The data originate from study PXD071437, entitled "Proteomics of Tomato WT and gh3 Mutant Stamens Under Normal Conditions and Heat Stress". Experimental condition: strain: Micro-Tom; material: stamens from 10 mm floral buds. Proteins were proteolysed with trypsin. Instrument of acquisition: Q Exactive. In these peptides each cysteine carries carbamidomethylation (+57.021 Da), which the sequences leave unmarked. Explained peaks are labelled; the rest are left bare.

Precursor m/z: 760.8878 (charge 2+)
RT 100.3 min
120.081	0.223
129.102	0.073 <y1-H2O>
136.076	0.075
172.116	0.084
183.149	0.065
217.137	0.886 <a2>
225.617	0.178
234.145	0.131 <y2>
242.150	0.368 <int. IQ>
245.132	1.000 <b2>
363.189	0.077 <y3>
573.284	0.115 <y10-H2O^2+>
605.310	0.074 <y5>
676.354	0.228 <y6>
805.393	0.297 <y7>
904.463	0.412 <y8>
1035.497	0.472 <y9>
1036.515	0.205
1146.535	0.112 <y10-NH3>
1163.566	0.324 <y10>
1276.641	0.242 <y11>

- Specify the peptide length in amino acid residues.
  It has 13 residues.

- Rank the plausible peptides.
  MLIQMVEAELESK
Chance of being right: 99%
Not ruled out: none found

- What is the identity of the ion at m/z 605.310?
  Identity of m/z 605.310: y5 - the last 5 residues (ELESK), charge 1+.

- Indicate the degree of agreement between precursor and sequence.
  theoretical_mz=760.8886; error=-1.0 ppm.

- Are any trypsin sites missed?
  None.

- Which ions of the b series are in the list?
  b2.